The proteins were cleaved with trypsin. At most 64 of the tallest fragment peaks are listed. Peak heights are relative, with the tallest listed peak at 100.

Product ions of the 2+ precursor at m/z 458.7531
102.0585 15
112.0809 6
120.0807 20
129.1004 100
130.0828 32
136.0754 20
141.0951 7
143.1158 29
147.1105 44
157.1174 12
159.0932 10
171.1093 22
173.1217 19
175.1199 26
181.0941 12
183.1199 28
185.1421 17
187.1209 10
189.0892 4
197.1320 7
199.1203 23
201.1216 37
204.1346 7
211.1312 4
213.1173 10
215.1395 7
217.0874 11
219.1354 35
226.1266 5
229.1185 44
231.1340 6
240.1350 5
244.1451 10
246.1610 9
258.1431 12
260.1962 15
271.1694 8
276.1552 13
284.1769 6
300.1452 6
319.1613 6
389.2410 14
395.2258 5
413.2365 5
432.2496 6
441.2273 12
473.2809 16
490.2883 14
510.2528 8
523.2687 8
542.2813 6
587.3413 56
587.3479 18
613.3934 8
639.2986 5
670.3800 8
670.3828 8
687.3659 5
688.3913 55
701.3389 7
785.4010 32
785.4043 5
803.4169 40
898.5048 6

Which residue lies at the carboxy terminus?
The residue is lysine (K).

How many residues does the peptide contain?
The peptide has 8 residues.

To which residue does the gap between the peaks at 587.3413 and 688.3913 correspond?
Observed 101.0500, residue mass 101.0477, matched to threonine (T).

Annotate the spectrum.
ion	m/z
y1+ +K	147.11
y2+ +E	276.16
y3+ +I	389.24
y4+ +T	490.29
y5+ +P	587.34
y6+ +T	688.39
y7+ +D	803.42
b2+ +LD	229.12
y2-H2O+	258.14
y6-H2O+	670.38
y7-H2O+	785.40
b5-H2O+	510.25
a2+	201.12

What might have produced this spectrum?
LDTPTIEK
Confidence in the match: secure, 99%
Could also be: none close

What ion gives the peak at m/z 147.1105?
Assignment for m/z 147.1105: y1+, i.e. the last residue (K), charge 1+.

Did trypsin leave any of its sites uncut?
None present.